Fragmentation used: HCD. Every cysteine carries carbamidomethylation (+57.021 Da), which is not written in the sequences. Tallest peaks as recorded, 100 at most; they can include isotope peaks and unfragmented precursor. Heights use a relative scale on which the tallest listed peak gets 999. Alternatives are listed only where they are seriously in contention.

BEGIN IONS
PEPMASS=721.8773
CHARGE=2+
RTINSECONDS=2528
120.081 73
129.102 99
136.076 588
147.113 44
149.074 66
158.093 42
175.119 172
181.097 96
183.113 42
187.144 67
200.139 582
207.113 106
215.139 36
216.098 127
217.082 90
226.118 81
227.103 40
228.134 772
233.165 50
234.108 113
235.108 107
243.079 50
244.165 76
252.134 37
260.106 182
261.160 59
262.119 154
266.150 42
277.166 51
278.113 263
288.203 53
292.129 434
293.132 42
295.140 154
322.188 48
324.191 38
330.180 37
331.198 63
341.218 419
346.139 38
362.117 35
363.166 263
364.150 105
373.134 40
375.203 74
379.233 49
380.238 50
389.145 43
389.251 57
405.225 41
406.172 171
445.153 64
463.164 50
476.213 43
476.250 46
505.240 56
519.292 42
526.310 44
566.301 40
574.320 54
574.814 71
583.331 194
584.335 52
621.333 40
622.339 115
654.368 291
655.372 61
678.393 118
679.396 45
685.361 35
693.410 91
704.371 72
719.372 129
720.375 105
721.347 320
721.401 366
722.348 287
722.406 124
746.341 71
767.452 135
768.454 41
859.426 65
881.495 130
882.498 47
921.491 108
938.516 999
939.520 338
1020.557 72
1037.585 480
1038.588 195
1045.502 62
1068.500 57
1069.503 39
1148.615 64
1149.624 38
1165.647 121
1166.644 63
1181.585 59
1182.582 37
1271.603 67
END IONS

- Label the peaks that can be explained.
  175.119 [y1 +R]; 288.203 [y2 +L]; 389.251 [y3 +T]; 526.310 [y4 +H]; 583.331 [y5 +G]; 654.368 [y6 +A]; 767.452 [y7 +L]; 881.495 [y8 +N]; 938.516 [y9 +G]; 1037.585 [y10 +V]; 519.292 [y10²⁺]; 1165.647 [y11 +Q]; 278.113 [b2 +(carb)-AY]; 406.172 [b3 +Q]; 505.240 [b4 +V]; 158.093 [y1-NH3]; 566.301 [y5-NH3]; 921.491 [y9-NH3]; 1020.557 [y10-NH3]; 1148.615 [y11-NH3]; 574.320 [y11-H2O²⁺]; 574.814 [y11-NH3²⁺]; 260.106 [b2-H2O]; 389.145 [b3-NH3]; 187.144 [int. TL-CO]; 200.139 [int. QV-CO]; 215.139 [int. TL]; 228.134 [int. QV]; 292.129 [int. YQ]; 136.076 [imm Y]; 293.132 [int. YQ 13C]; 584.335 [y5 13C]; 655.372 [y6 13C]; 768.454 [y7 13C]; 882.498 [y8 13C]; 939.520 [y9 13C]; 1038.588 [y10 13C]; 1149.624 [y11-NH3 13C]; 1166.644 [y11 13C]

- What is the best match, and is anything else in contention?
  1) (carb)-AYQVGNLAGHTLR, high